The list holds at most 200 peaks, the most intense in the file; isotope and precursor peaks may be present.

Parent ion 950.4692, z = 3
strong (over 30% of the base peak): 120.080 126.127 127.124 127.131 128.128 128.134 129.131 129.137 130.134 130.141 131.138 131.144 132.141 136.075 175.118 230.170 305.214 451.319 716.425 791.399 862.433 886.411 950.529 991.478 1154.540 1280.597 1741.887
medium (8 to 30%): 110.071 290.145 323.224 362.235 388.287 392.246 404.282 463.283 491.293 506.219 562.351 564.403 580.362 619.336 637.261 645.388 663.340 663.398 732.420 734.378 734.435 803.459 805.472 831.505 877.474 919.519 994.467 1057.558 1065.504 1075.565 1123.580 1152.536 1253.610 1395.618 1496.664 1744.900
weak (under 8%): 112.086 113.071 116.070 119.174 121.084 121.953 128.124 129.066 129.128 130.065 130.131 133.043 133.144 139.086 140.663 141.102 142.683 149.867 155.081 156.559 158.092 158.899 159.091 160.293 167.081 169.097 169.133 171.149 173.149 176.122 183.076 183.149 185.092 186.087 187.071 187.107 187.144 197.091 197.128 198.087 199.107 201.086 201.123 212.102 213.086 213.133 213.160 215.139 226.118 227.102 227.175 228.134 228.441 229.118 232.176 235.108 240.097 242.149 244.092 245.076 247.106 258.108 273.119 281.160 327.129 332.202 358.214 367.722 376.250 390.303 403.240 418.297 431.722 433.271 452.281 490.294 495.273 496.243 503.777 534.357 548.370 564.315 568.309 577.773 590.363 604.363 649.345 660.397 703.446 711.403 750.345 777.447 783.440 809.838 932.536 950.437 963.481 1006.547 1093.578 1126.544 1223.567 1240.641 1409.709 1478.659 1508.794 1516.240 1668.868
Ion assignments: 175.118 (y1 +R) | 290.145 (y2 +D) | 506.219 (y4 +SE) | 637.261 (y5 +M) | 750.345 (y6 +I) | 994.467 (y8 +ML) | 1065.504 (y9 +A) | 1152.536 (y10 +S) | 1223.567 (y11 +A) | 1280.597 (y12 +G) | 1395.618 (y13 +D) | 1496.664 (y14 +T) | 362.235 (b1 +(+304.21)-G) | 463.283 (b2 +T) | 562.351 (b3 +V) | 663.398 (b4 +T) | 734.435 (b5 +A) | 805.472 (b6 +A) | 919.519 (b7 +N) | 1006.547 (b8 +S) | 1093.578 (b9 +S) | 1240.641 (b10 +F) | 158.092 (y1-NH3) | 273.119 (y2-NH3) | 1478.659 (y14-H2O) | 645.388 (b4-H2O) | 716.425 (b5-H2O) | 1075.565 (b9-H2O) | 534.357 (a3) | 244.092 (int(DGA)) | 358.214 (int(MLI)) | 112.086 (Imm-R-NH3) | 120.080 (Imm-F) | 305.214 (intact tag) | 126.127 (reporter ion) | 127.124 (reporter ion) | 127.131 (reporter ion) | 128.124 (reporter ion) | 128.128 (reporter ion) | 128.134 (reporter ion) | 129.128 (reporter ion) | 129.131 (reporter ion) | 129.137 (reporter ion) | 130.131 (reporter ion) | 130.134 (reporter ion) | 130.141 (reporter ion) | 131.138 (reporter ion) | 131.144 (reporter ion) | 132.141 (reporter ion) | 133.144 (reporter ion) | 121.084 (Imm-F isotope) | 176.122 (y1 isotope)
Peptide call: (+304.21)-GTVTAANSSFLTDGASAMLIMSEDR
Conf.: 99%
Mods: a TMTpro tag on the N-terminus
Formula: C113[13C]7H198N30[15N]2O43S2
Calculated monoisotopic mass: 2848.3907 Da
Precursor error: -1.7 ppm
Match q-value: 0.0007
Taxon: Mus musculus
Cleavage: one end was not made by the enzyme
Order not shown by the fragments: M18-L19, S22-E23

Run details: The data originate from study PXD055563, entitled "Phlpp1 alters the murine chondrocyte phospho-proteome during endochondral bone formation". Biological source: Mus musculus. Sample conditions: material: chondrocytes; extract: total protein (unenriched); fraction: 03. Digestion enzyme: trypsin. Source instrument: Orbitrap Fusion Lumos.